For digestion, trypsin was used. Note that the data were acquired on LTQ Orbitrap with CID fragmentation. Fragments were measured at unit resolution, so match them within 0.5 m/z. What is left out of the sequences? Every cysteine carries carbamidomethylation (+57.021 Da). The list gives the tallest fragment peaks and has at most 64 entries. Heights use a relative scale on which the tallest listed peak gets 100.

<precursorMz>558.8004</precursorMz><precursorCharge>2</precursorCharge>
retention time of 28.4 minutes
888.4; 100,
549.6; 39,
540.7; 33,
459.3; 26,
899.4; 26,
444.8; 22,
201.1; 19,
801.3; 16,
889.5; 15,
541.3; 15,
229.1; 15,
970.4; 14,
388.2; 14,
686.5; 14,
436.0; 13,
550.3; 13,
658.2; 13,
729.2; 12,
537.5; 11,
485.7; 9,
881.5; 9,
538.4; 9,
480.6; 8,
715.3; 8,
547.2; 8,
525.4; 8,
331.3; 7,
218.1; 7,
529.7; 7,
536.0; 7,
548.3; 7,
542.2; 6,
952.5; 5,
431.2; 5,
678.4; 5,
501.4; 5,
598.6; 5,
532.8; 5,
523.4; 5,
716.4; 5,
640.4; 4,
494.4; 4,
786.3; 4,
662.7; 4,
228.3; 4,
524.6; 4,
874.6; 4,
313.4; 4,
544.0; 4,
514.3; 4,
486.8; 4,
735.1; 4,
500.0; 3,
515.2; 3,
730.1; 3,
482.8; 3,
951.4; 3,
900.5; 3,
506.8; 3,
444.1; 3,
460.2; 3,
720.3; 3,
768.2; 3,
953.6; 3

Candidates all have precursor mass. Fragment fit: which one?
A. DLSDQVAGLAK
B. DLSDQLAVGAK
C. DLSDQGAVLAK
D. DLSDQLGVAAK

Answer: A
Matching b and y ions: 16 for A, 10 for B, 12 for C and 12 for D.

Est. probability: 0.99
Ions assigned: 201.1 a2 or y2-NH3; 218.1 y2; 229.1 b2; 331.3 y3; 388.2 y4; 431.2 b4; 444.8 y9++; 459.3 y5; 460.2 y5 iso1; 501.4 y10++; 541.3 y6-NH3; 549.6 prec-H2O++; 658.2 b6; 686.5 y7; 729.2 b7; 730.1 b7 iso1; 786.3 b8; 801.3 y8; 888.4 y9; 889.5 y9 iso1; 899.4 b9; 900.5 b9 iso1; 952.5 b10-H2O; 953.6 b10-H2O iso1; 970.4 b10